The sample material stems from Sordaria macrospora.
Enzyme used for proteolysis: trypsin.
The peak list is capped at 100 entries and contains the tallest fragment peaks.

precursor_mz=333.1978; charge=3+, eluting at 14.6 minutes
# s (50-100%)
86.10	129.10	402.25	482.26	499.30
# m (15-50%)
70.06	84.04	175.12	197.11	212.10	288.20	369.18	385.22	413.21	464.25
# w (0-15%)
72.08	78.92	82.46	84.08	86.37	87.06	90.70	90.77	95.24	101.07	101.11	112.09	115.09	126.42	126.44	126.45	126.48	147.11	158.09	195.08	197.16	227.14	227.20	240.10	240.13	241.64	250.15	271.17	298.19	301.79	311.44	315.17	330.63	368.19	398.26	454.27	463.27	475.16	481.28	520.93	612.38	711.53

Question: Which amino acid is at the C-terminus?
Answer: R = arginine.

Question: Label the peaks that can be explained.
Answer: precursor 2+ = 499.30 | b4-NH3 = 482.26 | imm. L/I = 86.10 | y3 = 402.25 | y1 = 175.12 | y2 = 288.20 | y3-NH3 = 385.22 | imm. E-H2O = 84.04 | internal-PN = 212.10 | b3-NH3 = 369.18 | imm. K-NH3 = 84.08 | b2-H2O = 240.10 | b3-H2O = 368.19 | y5-NH3 2+ = 298.19 | y5 = 612.38 | b4-H2O = 481.28 | y1-NH3 = 158.09 | a1 = 101.07 | y2-NH3 = 271.17 | imm. N = 87.06 | b4-NH3 2+ = 241.64 | imm. K = 101.11 | imm. R-NH3 = 112.09

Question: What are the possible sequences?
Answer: QEKLPNLR
Confidence in the match: 99%

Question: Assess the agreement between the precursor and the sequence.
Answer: The m/z should be 333.1978 in theory, so the error is -0.1 ppm.